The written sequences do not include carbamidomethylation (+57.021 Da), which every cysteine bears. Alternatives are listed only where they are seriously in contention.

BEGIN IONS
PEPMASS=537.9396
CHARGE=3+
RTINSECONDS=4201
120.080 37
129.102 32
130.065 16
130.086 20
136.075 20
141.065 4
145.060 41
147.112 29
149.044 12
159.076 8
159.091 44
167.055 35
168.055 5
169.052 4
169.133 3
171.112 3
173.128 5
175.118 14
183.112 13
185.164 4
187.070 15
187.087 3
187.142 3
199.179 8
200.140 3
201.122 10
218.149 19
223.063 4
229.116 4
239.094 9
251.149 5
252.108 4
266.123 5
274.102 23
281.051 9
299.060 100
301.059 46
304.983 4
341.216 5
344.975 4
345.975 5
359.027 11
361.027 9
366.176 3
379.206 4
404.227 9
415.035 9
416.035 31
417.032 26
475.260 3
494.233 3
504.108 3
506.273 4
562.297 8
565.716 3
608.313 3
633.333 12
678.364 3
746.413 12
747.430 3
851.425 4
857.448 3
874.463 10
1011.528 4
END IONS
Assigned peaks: y(1)-H2O+ 129.102; y(1)-NH3+ 130.086; b(2)+ 145.060; y(1)+ 147.112; imm. W 159.091; y(2)-H2O+ 200.140; y(2)-NH3+ 201.122; y(2)+ 218.149; b(3)+ 274.102; DLH internal 366.176; LHQ internal 379.206; y(3)+ 404.227; y(4)+ 475.260; DLHQ internal 494.233; y(9)++ 506.273; y(5)+ 562.297; y(6)+ 633.333; y(7)+ 746.413; y(8)-NH3+ 857.448; y(8)+ 874.463; y(9)+ 1011.528
Peptide call: SGEVDLHQLASAWAK
P(correct): 99%
Molecular formula: C71H110N20O23
Monoisotopic mass: 1610.8053 Da
Error: -5.1 ppm
Explained intensity: 36%
Protein's organism: Mus musculus
Neutral mass: 1610.797 Da

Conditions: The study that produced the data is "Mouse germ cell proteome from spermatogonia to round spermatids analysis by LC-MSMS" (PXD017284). Sample species: Mus musculus. Experimental condition: material: male germ cells; fraction: fraction 3. Enzyme: trypsin. These are HCD spectra acquired on Q Exactive HF.